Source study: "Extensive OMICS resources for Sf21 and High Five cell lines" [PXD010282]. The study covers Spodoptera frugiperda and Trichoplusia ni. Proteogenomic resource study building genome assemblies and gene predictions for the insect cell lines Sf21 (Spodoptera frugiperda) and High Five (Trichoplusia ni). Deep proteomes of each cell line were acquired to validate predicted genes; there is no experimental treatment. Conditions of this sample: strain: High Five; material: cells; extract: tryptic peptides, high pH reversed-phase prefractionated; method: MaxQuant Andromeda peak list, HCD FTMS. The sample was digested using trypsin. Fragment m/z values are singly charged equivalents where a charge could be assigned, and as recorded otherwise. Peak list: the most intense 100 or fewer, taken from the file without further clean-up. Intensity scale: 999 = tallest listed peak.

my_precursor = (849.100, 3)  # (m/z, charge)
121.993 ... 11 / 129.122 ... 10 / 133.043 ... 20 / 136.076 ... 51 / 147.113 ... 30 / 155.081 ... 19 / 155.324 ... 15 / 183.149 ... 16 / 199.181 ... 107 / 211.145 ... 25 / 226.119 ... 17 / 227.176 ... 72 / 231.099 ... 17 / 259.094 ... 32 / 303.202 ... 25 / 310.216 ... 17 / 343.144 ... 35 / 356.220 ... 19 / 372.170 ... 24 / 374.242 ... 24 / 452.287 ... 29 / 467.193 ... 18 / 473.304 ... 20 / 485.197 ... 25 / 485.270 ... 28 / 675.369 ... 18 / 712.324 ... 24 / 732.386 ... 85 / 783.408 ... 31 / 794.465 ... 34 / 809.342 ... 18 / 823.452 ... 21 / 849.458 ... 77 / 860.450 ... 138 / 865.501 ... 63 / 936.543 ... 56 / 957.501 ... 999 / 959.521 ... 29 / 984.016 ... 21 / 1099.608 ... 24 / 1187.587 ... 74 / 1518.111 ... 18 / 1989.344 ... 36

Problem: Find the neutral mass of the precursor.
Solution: M = (m/z − 1.00728) × 3 = 2544.278 Da.

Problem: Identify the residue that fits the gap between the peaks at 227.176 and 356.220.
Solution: The two peaks differ by 129.044; this matches glutamate (E), residue mass 129.043.

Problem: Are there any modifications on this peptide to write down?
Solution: Yes, carbamidomethylation on C11.

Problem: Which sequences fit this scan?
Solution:
1. LIEEPIVAAYC[+57.0215]VTEPGAGSDVAGVK, 0.99

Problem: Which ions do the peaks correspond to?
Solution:
y1 147.113
y3 303.202
y4 374.242
y5 473.304
y7 675.369
y8 732.386
y10 860.450
y11 957.501
y13 1187.587
b2 227.176
b3 356.220
b4 485.270
b7 794.465
b8 865.501
b9 936.543
b10 1099.608
a2 199.181
internal-PG 155.081
internal-PI-CO 183.149
internal-PI 211.145
internal-PGA 226.119
internal-TE 231.099
internal-EE 259.094
internal-PIV 310.216
internal-PIVAA 452.287
internal-PGAGSD 485.197
C(cam) immonium 133.043
Y immonium 136.076

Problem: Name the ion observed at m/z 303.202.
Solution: The ion y3 gives the peak at m/z 303.202; it corresponds to the last 3 residues (GVK), charge 1+.

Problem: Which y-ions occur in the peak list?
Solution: y1, y3, y4, y5, y7, y8, y10, y11 and y13.

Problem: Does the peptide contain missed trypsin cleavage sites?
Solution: No.